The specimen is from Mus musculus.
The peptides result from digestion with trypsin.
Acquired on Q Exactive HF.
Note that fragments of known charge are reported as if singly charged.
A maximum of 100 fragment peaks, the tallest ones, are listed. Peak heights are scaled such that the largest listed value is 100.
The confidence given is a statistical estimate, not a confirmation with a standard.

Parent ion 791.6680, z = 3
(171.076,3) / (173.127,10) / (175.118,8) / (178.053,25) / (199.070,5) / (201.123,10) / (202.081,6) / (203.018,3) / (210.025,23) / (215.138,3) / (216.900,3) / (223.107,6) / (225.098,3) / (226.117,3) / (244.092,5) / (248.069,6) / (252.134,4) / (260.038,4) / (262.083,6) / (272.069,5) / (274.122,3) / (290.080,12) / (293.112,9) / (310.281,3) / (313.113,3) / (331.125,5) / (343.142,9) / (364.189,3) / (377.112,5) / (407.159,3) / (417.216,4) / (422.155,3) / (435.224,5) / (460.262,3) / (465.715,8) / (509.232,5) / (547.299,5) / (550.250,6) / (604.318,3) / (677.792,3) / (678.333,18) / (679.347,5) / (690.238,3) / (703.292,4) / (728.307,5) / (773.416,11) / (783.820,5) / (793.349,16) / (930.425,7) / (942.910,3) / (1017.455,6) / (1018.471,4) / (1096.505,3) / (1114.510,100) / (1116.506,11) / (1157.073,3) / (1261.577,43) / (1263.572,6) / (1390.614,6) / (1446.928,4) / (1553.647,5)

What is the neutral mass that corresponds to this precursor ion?
Neutral mass: 2371.982 Da; formula: (m/z − 1.00728) × 3.

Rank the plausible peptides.
LSC(cam)ESNEYEFPSHDMSWVR [confident, 99%]

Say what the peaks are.
175.118 [y(1)], 460.262 [y(3)], 547.299 [y(4)], 678.333 [y(5)], 930.425 [y(7)], 465.715 [y(7) 2+], 1017.455 [y(8)], 509.232 [y(8) 2+], 1114.510 [y(9)], 1261.577 [y(10)], 1390.614 [y(11)], 201.123 [b(2)], 1096.505 [y(9)-H2O], 343.142 [b(3)-H2O], 173.127 [a(2)], 202.081 [int(SN)], 225.098 [int(SH)], 244.092 [int(NE)], 248.069 [int(SC(cam))], 262.083 [int(C(cam)E-CO)], 272.069 [int(C(cam)E-H2O)], 290.080 [int(C(cam)E)], 293.112 [int(EY)], 313.113 [int(ESN-H2O)], 331.125 [int(ESN)], 377.112 [int(SC(cam)E)], 407.159 [int(NEY)], 422.155 [int(EYE)]

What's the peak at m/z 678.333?
Ion y(5) is the peak at m/z 678.333: the last 5 residues (MSWVR), charge 1+.